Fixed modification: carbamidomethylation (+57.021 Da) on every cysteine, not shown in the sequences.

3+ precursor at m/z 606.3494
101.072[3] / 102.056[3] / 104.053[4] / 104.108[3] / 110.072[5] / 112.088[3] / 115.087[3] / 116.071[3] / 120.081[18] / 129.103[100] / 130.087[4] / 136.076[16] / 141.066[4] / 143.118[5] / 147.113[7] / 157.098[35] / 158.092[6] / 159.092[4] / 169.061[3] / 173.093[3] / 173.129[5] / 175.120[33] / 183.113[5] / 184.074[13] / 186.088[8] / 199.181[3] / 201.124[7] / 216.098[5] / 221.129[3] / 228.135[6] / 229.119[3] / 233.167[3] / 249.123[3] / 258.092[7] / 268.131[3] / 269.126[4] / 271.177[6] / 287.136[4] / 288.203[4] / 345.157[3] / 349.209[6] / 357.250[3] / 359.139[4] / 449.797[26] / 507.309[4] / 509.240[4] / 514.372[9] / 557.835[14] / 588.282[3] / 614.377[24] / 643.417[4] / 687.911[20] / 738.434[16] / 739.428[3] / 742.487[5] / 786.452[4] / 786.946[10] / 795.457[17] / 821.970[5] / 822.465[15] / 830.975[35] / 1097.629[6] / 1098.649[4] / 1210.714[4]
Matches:
- GVANTFLTDRVELLLR	very high, 99%
Molecular formula: C81H137N23O24; Calculated monoisotopic mass: 1816.0207 Da; Backbone bonds with an ion: 13 of 15; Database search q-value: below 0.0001; Protein's organism: Neurospora crassa; Measured neutral mass: 1816.026 Da
Ions assigned:
101.072[3] [n/a] / 102.056[3] [imm. E] / 104.053[4] [n/a] / 104.108[3] [n/a] / 110.072[5] [n/a] / 112.088[3] [imm. R-NH3] / 115.087[3] [n/a] / 116.071[3] [n/a] / 120.081[18] [imm. F] / 129.103[100] [a2] / 130.087[4] [n/a] / 136.076[16] [n/a] / 141.066[4] [n/a] / 143.118[5] [n/a] / 147.113[7] [n/a] / 157.098[35] [b2] / 158.092[6] [y1-NH3] / 159.092[4] [n/a] / 169.061[3] [n/a] / 173.093[3] [n/a] / 173.129[5] [n/a] / 175.120[33] [y1] / 183.113[5] [n/a] / 184.074[13] [n/a] / 186.088[8] [internal-AN] / 199.181[3] [n/a] / 201.124[7] [internal-VE-CO] / 216.098[5] [internal-NT] / 221.129[3] [internal-TF-CO] / 228.135[6] [b3] / 229.119[3] [internal-VE] / 233.167[3] [n/a] / 249.123[3] [internal-TF] / 258.092[7] [n/a] / 268.131[3] [n/a] / 269.126[4] [internal-ANT-H2O] / 271.177[6] [y2-NH3] / 287.136[4] [internal-ANT] / 288.203[4] [y2] / 345.157[3] [n/a] / 349.209[6] [n/a] / 357.250[3] [n/a] / 359.139[4] [n/a] / 449.797[26] [y7^2] / 507.309[4] [y8^2] / 509.240[4] [n/a] / 514.372[9] [y4] / 557.835[14] [y9^2] / 588.282[3] [n/a] / 614.377[24] [y10^2] / 643.417[4] [y5] / 687.911[20] [y11^2] / 738.434[16] [y12^2] / 739.428[3] [n/a] / 742.487[5] [y6] / 786.452[4] [y13-H2O^2] / 786.946[10] [y13-NH3^2] / 795.457[17] [y13^2] / 821.970[5] [b15^2] / 822.465[15] [y14-NH3^2] / 830.975[35] [y14^2] / 1097.629[6] [y9-NH3] / 1098.649[4] [n/a] / 1210.714[4] [y10-NH3]

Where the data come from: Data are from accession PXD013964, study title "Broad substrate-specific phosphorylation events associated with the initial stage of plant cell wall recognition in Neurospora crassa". The sample was sourced from Neurospora crassa. Conditions of this sample: strain: FGSC 2489; genotype: wild type; medium: Vogel's salts, pre-grown on 2% sucrose; treatment: D-xylose; dose: 2 mM; time: 2 minute. Protein cleavage by trypsin. Spectrometer: Q Exactive.